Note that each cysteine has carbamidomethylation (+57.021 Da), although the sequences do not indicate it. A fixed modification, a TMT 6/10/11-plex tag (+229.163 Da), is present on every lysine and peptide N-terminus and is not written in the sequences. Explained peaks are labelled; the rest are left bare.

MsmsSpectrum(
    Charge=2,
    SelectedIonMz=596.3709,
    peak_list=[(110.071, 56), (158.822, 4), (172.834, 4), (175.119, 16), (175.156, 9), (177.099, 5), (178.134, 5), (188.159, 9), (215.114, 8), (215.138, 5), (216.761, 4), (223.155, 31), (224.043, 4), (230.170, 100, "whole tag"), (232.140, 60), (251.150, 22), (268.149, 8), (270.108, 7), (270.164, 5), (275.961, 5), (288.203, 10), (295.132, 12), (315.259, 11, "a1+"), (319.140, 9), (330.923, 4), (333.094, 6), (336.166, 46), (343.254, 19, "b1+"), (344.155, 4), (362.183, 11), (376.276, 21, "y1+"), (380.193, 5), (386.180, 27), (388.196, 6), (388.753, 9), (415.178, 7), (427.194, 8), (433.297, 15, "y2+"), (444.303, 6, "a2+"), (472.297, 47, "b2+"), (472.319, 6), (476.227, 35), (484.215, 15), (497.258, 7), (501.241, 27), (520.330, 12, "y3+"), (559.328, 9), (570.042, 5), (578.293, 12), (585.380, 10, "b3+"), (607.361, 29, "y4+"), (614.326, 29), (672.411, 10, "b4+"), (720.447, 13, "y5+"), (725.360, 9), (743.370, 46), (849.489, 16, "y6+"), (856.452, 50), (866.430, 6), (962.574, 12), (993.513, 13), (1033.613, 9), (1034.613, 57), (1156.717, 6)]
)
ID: LEISSGK
Probability correct: 0.98
Modified residues: only the fixed ones; Elemental formula: C47[13C]8H96N10[15N]2O16; Calculated mass: 1190.7276 Da; Precursor error: -0.3 ppm; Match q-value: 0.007; Protein match: Polyribonucleotide nucleotidyltransferase 1, mitochondrial (Pnpt1, Q8K1R3); Location: 56-62; Taxon: Mus musculus; Precursor neutral mass: 1190.727 Da

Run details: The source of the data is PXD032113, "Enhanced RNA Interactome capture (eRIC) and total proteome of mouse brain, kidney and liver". Origin (species): Mus musculus. The sample: strain: C57BL/6J; genotype: wild type. Proteolysis: trypsin. Which instrument? Orbitrap Fusion Lumos.